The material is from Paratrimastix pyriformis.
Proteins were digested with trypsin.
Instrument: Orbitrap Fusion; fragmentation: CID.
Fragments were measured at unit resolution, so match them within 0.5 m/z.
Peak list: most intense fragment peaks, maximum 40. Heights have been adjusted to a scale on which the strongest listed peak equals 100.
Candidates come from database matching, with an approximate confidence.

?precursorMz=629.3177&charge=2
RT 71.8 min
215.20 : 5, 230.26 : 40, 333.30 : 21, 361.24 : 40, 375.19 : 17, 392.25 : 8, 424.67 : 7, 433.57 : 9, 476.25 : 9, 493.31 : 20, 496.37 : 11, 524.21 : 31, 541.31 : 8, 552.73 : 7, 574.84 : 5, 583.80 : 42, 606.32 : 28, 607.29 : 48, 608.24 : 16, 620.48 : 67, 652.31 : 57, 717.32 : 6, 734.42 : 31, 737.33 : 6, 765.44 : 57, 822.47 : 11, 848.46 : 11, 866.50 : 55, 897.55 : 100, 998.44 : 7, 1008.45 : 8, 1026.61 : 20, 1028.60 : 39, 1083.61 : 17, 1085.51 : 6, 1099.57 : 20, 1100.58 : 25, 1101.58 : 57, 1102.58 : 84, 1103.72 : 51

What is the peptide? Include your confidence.
1. [TMT6plex]-MYQLTC[Carbamidomethyl]GR | 99%

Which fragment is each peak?
392.25 = y_3 | 493.31 = y_4 | 606.32 = y_5 | 734.42 = y_6 | 897.55 = y_7 | 361.24 = b_1 | 524.21 = b_2 | 652.31 = b_3 | 765.44 = b_4 | 866.50 = b_5 | 1026.61 = b_6 | 1083.61 = b_7 | 215.20 = y_2-NH3 | 375.19 = y_3-NH3 | 476.25 = y_4-NH3 | 717.32 = y_6-NH3 | 848.46 = b_5-H2O | 1008.45 = b_6-H2O | 333.30 = a_1 | 496.37 = a_2 | 737.33 = a_4 | 998.44 = a_6 | 620.48 = p-H2O²⁺